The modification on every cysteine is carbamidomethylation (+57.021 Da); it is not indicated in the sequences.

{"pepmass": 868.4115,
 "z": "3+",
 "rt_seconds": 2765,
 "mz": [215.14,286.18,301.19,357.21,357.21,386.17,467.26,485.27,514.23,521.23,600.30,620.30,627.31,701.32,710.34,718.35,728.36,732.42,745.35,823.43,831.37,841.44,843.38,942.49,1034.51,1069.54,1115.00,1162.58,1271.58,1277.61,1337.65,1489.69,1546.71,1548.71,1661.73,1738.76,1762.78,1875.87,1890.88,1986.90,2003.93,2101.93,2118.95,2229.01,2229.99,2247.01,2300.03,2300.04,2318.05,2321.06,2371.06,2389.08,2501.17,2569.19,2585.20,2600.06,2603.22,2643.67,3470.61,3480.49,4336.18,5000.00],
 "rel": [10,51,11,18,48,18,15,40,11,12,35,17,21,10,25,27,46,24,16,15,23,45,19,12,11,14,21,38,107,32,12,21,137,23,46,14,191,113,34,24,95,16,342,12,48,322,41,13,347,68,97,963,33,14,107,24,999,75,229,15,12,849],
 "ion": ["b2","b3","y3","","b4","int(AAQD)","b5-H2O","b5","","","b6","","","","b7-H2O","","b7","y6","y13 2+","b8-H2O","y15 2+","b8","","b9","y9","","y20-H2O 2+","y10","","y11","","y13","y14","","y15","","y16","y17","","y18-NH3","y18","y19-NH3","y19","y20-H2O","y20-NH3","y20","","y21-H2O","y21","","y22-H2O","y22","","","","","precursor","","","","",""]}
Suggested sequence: TIAAQDQITDGPDDQGNMFQRPGK
Assignment confidence: 99%
PTMs: none | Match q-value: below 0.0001 | Observed mass: 2602.213 Da | Order not fixed by the main ion series: T1-I2, P12-D13, G16-M18, F19-R21, P22-K24

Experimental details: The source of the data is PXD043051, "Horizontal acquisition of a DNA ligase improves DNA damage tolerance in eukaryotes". Biological source: Adineta vaga. Sample conditions: material: whole animal soluble protein extract. Peptides were generated by digestion with trypsin. The spectra were recorded on timsTOF Pro.